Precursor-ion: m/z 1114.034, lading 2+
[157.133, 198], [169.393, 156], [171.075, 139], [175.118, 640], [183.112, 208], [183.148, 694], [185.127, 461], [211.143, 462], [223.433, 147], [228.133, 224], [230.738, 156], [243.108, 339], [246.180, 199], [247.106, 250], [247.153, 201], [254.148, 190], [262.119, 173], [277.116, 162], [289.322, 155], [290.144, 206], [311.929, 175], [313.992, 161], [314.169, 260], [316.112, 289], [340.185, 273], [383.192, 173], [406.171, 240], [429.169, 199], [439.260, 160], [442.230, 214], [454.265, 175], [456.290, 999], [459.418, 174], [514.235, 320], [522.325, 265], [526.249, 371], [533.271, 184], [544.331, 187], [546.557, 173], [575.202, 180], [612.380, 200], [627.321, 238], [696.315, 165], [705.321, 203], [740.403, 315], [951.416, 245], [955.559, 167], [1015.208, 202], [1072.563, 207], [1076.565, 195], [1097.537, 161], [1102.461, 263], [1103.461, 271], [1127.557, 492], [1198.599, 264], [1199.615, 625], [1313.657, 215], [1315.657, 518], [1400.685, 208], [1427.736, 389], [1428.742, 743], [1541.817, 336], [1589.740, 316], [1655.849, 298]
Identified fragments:
y1 +R	175.118
y2 +D	290.144
y4 +SH	514.235
y5 +I	627.321
y6 +I	740.403
y10	1127.557
y11 +A	1198.599
b2 +(+26)-AL	211.143
b3 +E	340.185
b5 +EG	526.249
a2	183.148
internal EEG	316.112
Proposed peptide: (+26)-ALEEGLENFAGC(cam)AVIISHDR [80%]
Observed mass: 2226.053 Da

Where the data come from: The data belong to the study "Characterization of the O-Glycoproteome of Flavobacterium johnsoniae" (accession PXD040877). Material from Flavobacterium johnsoniae UW101 was analysed. Sample conditions: strain: UW101; material: soluble fraction; extract: SDS-PAGE gel bands, trypsin digest. Protease for the digest: trypsin. Instrument = Orbitrap Fusion Lumos.